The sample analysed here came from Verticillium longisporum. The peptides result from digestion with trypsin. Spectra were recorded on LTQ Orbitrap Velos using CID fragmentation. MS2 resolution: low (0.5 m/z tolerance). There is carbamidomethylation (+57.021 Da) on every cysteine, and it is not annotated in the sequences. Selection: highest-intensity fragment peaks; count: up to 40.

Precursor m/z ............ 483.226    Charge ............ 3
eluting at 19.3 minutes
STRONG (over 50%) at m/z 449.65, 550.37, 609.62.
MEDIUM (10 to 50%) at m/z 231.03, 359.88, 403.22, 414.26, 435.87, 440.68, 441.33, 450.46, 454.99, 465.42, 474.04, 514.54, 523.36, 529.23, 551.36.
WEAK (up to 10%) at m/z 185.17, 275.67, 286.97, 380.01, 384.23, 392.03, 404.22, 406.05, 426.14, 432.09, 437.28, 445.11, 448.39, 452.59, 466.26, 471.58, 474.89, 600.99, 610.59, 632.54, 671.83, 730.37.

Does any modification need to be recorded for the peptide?
No.

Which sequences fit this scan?
DDCKPNPAFGGAAK, probability 0.99

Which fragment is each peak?
y6 550.37, b8++ 449.65, y12++ 609.62, y5 403.22, y8++ 359.88, y10++ 465.42, y6 13C 551.36, b8-H2O++ 440.68, b9++ 523.36, y11++ 529.23, b7++ 414.26, b2 231.03, b6 730.37, y5 13C 404.22, y6++ 275.67